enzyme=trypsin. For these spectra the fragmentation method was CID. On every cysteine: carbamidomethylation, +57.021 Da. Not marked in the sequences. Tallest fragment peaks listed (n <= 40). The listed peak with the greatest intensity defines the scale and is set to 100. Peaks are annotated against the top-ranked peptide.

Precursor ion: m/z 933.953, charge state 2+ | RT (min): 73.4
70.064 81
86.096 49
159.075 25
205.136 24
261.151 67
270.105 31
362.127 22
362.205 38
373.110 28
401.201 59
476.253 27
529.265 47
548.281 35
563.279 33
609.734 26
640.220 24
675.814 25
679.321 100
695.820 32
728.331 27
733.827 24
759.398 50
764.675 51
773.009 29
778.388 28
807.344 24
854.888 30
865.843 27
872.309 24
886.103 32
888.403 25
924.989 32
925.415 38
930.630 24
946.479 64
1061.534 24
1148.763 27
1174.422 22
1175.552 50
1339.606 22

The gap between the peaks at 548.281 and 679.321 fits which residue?
Spacing 131.040 -> methionine (M), residue mass 131.040.

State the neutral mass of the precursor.
1865.891 Da, calculated as (m/z − 1.00728) × 2.

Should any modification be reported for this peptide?
No, there is none to report.

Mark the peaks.
  261.151 y3 +GGK
  362.205 y4 +T
  548.281 y5 +W
  679.321 y6 +M
  778.388 y7 +V
  946.479 y9 +PA
  1175.552 y11 +DN
  733.827 y13++ +QY
  854.888 y15++ +LE
  159.075 b2 +TG
  401.201 b4 +LE
  529.265 b5 +Q
  807.344 b7 +YD
  925.415 p-NH3++
  70.064 imm(P)
  86.096 imm(L/I)

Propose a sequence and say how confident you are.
{"TGLEQYDNPAVMWTGGK": 0.90}